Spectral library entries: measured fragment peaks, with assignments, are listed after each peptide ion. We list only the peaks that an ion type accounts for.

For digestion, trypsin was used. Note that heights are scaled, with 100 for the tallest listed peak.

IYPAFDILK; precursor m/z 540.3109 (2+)
84.081 : 8 <imm K-NH3>
86.096 : 100 <imm L/I>
88.039 : 2 <imm D>
120.081 : 8 <imm F>
129.102 : 7 <y1-H2O>
130.086 : 6 <y1-NH3>
136.076 : 81 <imm Y>
141.102 : 11 <int. PA-CO>
147.113 : 13 <y1>
169.097 : 15 <int. PA>
242.184 : 1 <y2-H2O>
249.160 : 52 <a2>
260.197 : 6 <y2>
263.102 : 2 <int. FD>
277.154 : 5 <b2>
316.166 : 5 <int. PAF>
334.140 : 4 <int. AFD>
373.281 : 5 <y3>
376.186 : 2 <int. FDI>
431.192 : 30 <int. PAFD>
488.305 : 2 <y4>
544.277 : 13 <int. PAFDI>
635.378 : 12 <y5>
657.359 : 4 <int. PAFDIL>
706.411 : 13 <y6>
803.465 : 30 <y7>
Estimated confidence: 0.99

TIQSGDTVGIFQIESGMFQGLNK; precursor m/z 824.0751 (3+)
187.145 : 49 <a2>
215.136 : 32 <b2>
216.098 : 21 <int. QS>
261.158 : 38 <y2>
343.203 : 21 <b3>
430.223 : 14 <b4>
542.301 : 22 <y5-NH3>
559.325 : 14 <y5>
602.273 : 15 <b6>
703.319 : 36 <b7>
706.386 : 43 <y6>
784.370 : 17 <b8-H2O>
785.377 : 22 <b8-NH3>
859.419 : 17 <b9>
894.445 : 41 <y8>
954.487 : 17 <b10-H2O>
972.489 : 36 <b10>
981.489 : 45 <y9>
1093.506 : 14 <y10-NH3>
1101.536 : 26 <b11-H2O>
1110.509 : 100 <y10>
1223.612 : 46 <y11>
1247.615 : 14 <b12>
1333.631 : 14 <y12-H2O>
Estimated confidence: 0.99